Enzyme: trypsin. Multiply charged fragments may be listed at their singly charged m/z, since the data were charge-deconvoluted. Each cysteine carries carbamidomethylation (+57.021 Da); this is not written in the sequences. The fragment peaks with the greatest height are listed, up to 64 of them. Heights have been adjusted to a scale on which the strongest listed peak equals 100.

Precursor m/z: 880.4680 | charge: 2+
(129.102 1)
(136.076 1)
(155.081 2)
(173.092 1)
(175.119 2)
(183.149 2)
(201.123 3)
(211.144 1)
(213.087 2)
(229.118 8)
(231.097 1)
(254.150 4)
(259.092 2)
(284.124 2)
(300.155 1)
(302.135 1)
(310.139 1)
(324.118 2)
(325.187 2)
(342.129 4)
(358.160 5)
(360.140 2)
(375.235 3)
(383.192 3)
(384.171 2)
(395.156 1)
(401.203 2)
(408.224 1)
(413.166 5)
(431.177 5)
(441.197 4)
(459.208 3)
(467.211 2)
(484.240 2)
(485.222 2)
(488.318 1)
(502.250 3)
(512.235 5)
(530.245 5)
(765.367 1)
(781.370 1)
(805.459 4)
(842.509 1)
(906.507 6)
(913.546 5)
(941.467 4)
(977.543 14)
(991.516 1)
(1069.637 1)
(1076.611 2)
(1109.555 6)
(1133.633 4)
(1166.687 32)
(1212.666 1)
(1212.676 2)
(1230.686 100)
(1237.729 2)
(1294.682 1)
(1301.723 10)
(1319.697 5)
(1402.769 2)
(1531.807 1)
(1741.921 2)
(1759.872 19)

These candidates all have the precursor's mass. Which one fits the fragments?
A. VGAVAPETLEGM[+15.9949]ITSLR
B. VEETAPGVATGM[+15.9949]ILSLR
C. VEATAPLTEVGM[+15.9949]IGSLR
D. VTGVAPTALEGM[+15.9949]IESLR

It's B: VEETAPGVATGM[+15.9949]ILSLR. Count of matched b and y ions: 2 for A, 16 for B, 6 for C and 3 for D.

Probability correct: 99%
Marked peaks: 175.119 (y1); 375.235 (y3); 488.318 (y4); 805.459 (y7); 906.507 (y8); 977.543 (y9); 1076.611 (y10); 1133.633 (y11); 1230.686 (y12); 1301.723 (y13); 1402.769 (y14); 1531.807 (y15); 229.118 (b2); 358.160 (b3); 459.208 (b4); 530.245 (b5); 842.509 (y8-CH4SO); 913.546 (y9-CH4SO); 1069.637 (y11-CH4SO); 1166.687 (y12-CH4SO); 1212.676 (y12-H2O); 1237.729 (y13-CH4SO); 441.197 (b4-H2O); 512.235 (b5-H2O); 201.123 (a2); 502.250 (a5); 155.081 (internal PG); 173.092 (internal TA); 213.087 (internal ET-H2O); 231.097 (internal ET); 254.150 (internal PGV); 259.092 (internal EE); 284.124 (internal ETA-H2O); 302.135 (internal ETA); 325.187 (internal APGV); 342.129 (internal EET-H2O); 360.140 (internal EET); 431.177 (internal EETA)